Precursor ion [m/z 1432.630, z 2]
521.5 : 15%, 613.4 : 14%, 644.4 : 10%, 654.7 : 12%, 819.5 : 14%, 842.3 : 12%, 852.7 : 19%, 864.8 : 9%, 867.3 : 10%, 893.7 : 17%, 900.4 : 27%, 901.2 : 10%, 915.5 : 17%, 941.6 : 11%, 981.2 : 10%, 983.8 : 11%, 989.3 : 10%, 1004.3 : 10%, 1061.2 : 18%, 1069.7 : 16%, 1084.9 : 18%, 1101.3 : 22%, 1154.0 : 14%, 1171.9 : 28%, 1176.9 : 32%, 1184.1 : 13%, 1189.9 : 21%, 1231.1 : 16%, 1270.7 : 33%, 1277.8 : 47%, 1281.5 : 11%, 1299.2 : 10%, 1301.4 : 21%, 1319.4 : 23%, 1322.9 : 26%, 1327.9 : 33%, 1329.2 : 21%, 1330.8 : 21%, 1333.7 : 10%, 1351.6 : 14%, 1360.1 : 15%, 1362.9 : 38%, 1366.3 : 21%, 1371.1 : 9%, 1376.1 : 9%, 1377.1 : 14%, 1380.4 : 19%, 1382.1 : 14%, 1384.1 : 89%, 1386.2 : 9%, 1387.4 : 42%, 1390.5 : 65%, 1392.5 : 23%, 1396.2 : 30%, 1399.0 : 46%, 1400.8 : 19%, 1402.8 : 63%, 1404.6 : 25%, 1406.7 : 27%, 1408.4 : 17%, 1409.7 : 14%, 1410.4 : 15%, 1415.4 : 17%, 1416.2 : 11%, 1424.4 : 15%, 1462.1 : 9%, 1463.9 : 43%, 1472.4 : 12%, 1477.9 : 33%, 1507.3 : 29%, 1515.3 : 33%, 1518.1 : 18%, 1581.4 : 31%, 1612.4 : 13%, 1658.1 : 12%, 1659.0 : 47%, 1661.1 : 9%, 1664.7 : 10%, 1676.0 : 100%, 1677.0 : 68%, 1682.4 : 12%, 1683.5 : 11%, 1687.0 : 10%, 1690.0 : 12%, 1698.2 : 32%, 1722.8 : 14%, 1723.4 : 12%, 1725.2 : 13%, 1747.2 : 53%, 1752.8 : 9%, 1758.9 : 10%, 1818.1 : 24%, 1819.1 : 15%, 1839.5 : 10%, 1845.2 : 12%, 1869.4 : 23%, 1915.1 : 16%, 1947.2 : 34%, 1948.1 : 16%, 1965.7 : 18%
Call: EDTGVETSVEAAPTAETPEETGEETER, probability 0.90
Modified residues: none | Molecular formula: C115H182N30O55 | Monoisotopic mass: 2863.2367 Da | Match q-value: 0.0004 | Organism: Selaginella moellendorffii | Order taken from the database: E1-S8, P13-T14, P18-E19, E20-R27
Ions assigned:
ion	m/z
b6-H2O	613.4
b8	819.5
b12-H2O	1171.9
y10	1176.9
b12	1189.9
y11	1277.8
y12	1406.7
y13	1477.9
y15	1676.0
y15 iso1	1677.0
y16	1747.2
y17	1818.1
y17 iso1	1819.1
b19	1915.1
y18	1947.2
y18 iso1	1948.1

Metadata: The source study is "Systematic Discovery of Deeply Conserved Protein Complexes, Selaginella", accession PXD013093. Species sampled: Selaginella moellendorffii. The protein sample was treated with trypsin for digestion. Instrument: Orbitrap Fusion Lumos. The fragment scans are low resolution (about ±0.5 m/z).